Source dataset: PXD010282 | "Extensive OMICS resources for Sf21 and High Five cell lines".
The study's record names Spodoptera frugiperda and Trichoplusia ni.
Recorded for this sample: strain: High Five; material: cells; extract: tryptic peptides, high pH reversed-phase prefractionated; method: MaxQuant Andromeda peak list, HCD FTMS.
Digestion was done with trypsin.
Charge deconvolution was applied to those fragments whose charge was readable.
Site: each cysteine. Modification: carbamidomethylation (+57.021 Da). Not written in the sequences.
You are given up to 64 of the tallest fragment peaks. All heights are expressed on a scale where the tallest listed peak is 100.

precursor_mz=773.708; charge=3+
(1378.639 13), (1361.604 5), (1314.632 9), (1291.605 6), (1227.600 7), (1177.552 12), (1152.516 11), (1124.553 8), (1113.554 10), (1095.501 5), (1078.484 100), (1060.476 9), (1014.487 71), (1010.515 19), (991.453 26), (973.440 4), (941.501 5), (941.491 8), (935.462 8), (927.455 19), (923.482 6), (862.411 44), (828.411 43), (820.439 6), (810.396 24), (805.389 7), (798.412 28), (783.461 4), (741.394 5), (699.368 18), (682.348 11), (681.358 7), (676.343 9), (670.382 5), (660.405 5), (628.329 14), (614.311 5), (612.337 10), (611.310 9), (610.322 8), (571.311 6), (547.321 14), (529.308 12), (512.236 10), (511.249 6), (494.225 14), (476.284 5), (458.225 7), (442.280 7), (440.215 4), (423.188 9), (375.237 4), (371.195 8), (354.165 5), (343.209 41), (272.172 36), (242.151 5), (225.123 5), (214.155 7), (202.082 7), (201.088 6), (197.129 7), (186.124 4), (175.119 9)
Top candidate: QLESAVAEISNVSEGEM(ox)SVAPR
Estimated confidence: very high
Modifications: oxidation on M17
Chemical formula: C95H159N27O38S
Share of listed intensity explained: 85%
Bond coverage: 19 of 21
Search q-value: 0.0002
Neutral mass: 2318.102 Da
Ions assigned: 1078.48 -> y10, 1014.49 -> y10-CH4SO, 862.41 -> y8, 828.41 -> b8, 343.21 -> y3, 272.17 -> y2, 798.41 -> y8-CH4SO, 991.45 -> y9, 810.40 -> b8-H2O, 927.46 -> y9-CH4SO, 1010.52 -> b10-H2O, 699.37 -> b7, 628.33 -> b6, 1378.64 -> y13, 529.31 -> y5, 1177.55 -> y11, 682.35 -> b7-NH3, 512.24 -> b5-NH3, 1113.55 -> y11-CH4SO, 676.34 -> y6, 1060.48 -> y10-H2O, 1314.63 -> y13-CH4SO, 175.12 -> y1, 611.31 -> b6-NH3, 1124.55 -> b11-H2O, 610.32 -> b6-H2O, 371.20 -> b3, 941.49 -> b9, 681.36 -> b7-H2O, 202.08 -> int SN, 458.23 -> b4, 214.16 -> a2, 805.39 -> y7, 1227.60 -> y12-CH4SO, 442.28 -> y4, 1291.61 -> y12, 923.48 -> b9-H2O, 511.25 -> b5-H2O, 201.09 -> int AE, 242.15 -> b2, 354.17 -> b3-NH3, 1361.60 -> y13-NH3, 741.39 -> y7-CH4SO, 225.12 -> b2-NH3, 440.22 -> b4-H2O, 973.44 -> y9-H2O